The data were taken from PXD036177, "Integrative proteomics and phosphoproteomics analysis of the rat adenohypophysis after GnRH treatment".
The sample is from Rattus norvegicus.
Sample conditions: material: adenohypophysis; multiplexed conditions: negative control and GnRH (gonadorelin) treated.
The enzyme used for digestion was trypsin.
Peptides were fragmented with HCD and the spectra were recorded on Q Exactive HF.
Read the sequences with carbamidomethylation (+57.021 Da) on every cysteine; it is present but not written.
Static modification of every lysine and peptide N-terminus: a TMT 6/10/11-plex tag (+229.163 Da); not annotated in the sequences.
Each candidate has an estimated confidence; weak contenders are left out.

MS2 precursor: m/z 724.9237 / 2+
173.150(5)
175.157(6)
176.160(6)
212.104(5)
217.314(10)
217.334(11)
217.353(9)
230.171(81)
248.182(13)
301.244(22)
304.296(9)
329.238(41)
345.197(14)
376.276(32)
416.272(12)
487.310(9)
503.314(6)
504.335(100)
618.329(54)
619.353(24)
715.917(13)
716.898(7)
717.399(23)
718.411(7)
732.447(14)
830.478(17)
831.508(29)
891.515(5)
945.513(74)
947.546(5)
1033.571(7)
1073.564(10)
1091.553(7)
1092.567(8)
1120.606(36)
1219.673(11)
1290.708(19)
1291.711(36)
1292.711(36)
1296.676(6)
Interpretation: VSSDVIDQK
Posterior probability: 0.99
Mods: only the fixed ones
Matched intensity: 71%
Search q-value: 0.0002
Observed mass: 1447.833 Da
Fragment assignments: 230.171 is cleaved tag, 301.244 is a1, 329.238 is b1, 376.276 is y1, 416.272 is b2, 487.310 is y2-NH3, 504.335 is y2, 618.329 is b4, 619.353 is y3, 715.917 is parent-H2O(2+), 717.399 is b5, 732.447 is y4, 830.478 is b6, 831.508 is y5, 945.513 is b7, 1033.571 is y7, 1073.564 is b8, 1120.606 is y8